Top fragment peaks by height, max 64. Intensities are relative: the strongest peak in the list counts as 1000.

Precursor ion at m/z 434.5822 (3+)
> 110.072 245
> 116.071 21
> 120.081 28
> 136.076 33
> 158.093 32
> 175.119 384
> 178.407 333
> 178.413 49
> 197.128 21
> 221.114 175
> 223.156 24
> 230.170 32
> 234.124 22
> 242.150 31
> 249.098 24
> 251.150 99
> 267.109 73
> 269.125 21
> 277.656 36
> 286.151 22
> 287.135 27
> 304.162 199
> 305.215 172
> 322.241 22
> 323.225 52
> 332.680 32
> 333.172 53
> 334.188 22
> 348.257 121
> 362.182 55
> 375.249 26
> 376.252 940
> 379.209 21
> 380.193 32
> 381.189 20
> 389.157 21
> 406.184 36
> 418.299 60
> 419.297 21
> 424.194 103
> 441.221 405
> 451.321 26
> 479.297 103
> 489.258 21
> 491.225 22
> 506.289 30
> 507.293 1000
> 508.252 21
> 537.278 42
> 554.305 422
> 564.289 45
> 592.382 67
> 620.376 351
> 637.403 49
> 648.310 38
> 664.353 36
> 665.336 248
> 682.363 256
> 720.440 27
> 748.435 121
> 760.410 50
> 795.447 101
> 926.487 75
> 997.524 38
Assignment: (+304.21)-AMLQLHER
P(correct): 99%
Next best: none
Mods: a TMTpro tag on the N-terminus
Elemental formula: C50[13C]7H97N15[15N]2O15S
Theoretical neutral mass: 1300.7246 Da
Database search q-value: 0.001
Fragment annotation: 110.072 [H immonium], 158.093 [y1-NH3], 175.119 [y1], 221.114 [y3++], 223.156 [int. LH-CO], 242.150 [int. LQ], 249.098 [int. HE-H2O], 251.150 [int. LH], 267.109 [int. HE], 277.656 [y4++], 286.151 [y2-H2O], 287.135 [y2-NH3], 304.162 [y2], 305.215 [cleaved tag], 332.680 [y5-H2O++], 333.172 [y5-NH3++], 348.257 [a1], 362.182 [int. LHE-H2O], 376.252 [b1], 379.209 [int. QLH], 380.193 [int. LHE], 424.194 [y3-NH3], 441.221 [y3], 479.297 [a2], 507.293 [b2], 508.252 [int. QLHE], 537.278 [y4-NH3], 554.305 [y4], 592.382 [a3], 620.376 [b3], 664.353 [y5-H2O], 665.336 [y5-NH3], 682.363 [y5], 720.440 [a4], 748.435 [b4], 795.447 [y6], 926.487 [y7]

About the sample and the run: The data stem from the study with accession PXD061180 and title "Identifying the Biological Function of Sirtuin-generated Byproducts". This one is from Homo sapiens. The peptides result from digestion with trypsin. MS/MS on Orbitrap Fusion Lumos, fragmentation by HCD.